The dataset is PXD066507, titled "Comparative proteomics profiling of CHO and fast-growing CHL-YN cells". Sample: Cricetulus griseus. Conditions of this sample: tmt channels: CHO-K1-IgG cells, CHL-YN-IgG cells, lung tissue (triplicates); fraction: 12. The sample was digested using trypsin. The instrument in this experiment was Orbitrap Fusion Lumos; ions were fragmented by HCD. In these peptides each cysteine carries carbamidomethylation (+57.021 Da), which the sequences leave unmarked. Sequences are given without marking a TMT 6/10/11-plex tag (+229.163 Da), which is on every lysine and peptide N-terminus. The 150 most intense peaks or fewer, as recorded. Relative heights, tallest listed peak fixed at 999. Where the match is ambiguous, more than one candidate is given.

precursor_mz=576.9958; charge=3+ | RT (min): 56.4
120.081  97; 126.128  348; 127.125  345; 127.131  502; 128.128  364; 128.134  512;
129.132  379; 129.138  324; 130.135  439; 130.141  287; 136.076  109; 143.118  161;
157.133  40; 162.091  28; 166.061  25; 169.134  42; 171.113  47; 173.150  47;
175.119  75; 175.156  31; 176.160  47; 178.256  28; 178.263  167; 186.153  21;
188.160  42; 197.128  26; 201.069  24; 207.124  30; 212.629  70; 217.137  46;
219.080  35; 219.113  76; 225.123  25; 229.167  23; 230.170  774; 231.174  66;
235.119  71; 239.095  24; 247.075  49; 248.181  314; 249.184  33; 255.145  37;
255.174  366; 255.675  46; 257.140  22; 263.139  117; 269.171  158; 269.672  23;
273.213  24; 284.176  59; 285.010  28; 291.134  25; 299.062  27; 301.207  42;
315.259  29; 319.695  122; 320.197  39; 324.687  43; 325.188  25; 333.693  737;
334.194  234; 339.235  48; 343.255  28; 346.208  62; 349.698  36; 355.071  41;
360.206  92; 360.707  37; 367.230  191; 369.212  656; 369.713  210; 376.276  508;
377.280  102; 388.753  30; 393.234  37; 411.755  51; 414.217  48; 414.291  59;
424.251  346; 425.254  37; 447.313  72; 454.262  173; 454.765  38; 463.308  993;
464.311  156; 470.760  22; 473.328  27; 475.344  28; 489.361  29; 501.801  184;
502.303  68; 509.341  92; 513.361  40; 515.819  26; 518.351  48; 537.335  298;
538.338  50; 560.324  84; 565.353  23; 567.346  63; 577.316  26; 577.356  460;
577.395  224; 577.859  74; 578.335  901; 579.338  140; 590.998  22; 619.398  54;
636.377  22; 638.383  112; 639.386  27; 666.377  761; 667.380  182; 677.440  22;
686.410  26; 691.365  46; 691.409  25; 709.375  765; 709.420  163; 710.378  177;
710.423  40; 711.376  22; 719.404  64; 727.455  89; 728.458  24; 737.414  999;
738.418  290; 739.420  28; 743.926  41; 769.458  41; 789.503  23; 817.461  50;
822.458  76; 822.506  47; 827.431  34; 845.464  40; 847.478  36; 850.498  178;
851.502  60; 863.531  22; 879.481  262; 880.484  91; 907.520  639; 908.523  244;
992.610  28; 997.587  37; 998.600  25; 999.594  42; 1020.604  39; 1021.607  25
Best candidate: HGLEAIGIMDSK
Estimated confidence: 99%
Lower-ranked matches: -
Mods: only the fixed ones; Precursor neutral mass: 1727.966 Da; Residues the ladder does not order: M9-D10
Peaks accounted for: {"376.276": "y1", "463.308": "y2", "709.375": "y4", "822.458": "y5", "879.481": "y6", "367.230": "b1", "424.251": "b2", "212.629": "b2²⁺", "537.335": "b3", "269.171": "b3²⁺", "666.377": "b4", "333.693": "b4²⁺", "737.414": "b5", "369.212": "b5²⁺", "850.498": "b6", "907.520": "b7", "454.262": "b7²⁺", "1020.604": "b8", "560.324": "y3-H2O", "691.365": "y4-H2O", "324.687": "b4-H2O²⁺", "719.404": "b5-H2O", "360.206": "b5-H2O²⁺", "501.801": "b8-H2O²⁺", "339.235": "a1", "509.341": "a3", "638.383": "a4", "709.420": "a5", "822.506": "a6", "992.610": "a8", "143.118": "int GL-CO", "171.113": "int GL", "219.080": "int MD-CO", "247.075": "int MD", "230.170": "intact tag", "126.128": "reporter", "127.125": "reporter", "127.131": "reporter", "128.128": "reporter", "128.134": "reporter", "129.132": "reporter", "129.138": "reporter", "130.135": "reporter", "130.141": "reporter", "231.174": "intact tag+i", "269.672": "b3²⁺+i", "325.188": "b4-H2O²⁺+i", "334.194": "b4²⁺+i", "360.707": "b5-H2O²⁺+i", "369.713": "b5²⁺+i", "377.280": "y1+i", "425.254": "b2+i", "454.765": "b7²⁺+i", "464.311": "y2+i", "502.303": "b8-H2O²⁺+i", "538.338": "b3+i", "639.386": "a4+i", "667.380": "b4+i", "710.378": "y4+i", "710.423": "a5+i", "711.376": "y4+2i", "738.418": "b5+i", "739.420": "b5+2i", "851.502": "b6+i", "880.484": "y6+i", "908.523": "b7+i", "1021.607": "b8+i"}